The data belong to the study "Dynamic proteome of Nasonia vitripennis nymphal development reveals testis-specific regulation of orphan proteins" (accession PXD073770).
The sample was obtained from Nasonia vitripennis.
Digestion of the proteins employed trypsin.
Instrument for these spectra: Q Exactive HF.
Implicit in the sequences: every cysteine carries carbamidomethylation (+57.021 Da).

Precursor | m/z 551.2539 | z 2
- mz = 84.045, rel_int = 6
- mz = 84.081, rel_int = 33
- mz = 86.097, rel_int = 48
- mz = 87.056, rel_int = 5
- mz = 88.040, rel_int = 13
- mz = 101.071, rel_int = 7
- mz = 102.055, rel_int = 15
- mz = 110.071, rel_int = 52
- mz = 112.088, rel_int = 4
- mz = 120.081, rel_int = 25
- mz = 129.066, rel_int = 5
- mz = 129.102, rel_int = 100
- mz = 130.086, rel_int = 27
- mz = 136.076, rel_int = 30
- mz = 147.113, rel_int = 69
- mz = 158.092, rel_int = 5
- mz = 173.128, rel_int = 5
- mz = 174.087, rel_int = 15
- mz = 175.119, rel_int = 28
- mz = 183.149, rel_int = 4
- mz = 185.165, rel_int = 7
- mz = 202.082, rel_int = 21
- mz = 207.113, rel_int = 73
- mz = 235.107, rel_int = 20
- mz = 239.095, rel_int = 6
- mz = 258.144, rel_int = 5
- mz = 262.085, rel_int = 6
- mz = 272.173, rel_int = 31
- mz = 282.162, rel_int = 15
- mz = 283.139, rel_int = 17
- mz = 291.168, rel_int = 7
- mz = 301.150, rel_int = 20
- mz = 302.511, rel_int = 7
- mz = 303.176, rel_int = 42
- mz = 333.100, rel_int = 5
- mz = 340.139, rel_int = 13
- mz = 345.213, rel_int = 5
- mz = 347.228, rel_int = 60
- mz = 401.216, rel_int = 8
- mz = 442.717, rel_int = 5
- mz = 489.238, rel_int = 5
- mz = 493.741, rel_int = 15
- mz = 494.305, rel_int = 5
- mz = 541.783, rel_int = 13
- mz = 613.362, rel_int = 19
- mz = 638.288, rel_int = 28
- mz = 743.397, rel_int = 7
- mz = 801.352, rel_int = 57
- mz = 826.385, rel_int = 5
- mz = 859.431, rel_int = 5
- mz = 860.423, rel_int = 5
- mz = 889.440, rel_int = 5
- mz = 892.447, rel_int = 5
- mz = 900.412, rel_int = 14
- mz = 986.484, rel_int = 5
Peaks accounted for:
* 84.045 = Q-NH3 immonium
* 87.056 = a(1)
* 88.040 = D immonium
* 101.071 = Q immonium
* 112.088 = R-NH3 immonium
* 136.076 = Y immonium
* 158.092 = y(1)-NH3
* 174.087 = a(2)
* 175.119 = y(1)
* 202.082 = b(2)
* 283.139 = b(3)-H2O
* 301.150 = b(3)
* 303.176 = y(2)
* 638.288 = y(5)
* 801.352 = y(6)
* 900.412 = y(7)
Putative IDs:
* NSVYGYDQR (secure, 99%)
Modified residues: none
Chemical formula: C47H68N14O17
Backbone bonds with an ion: 5 of 8
Protein: Inositol 2-dehydrogenase (100120331, A0A7M7HEE9)
Position in protein: 277-285
Organism: Nasonia vitripennis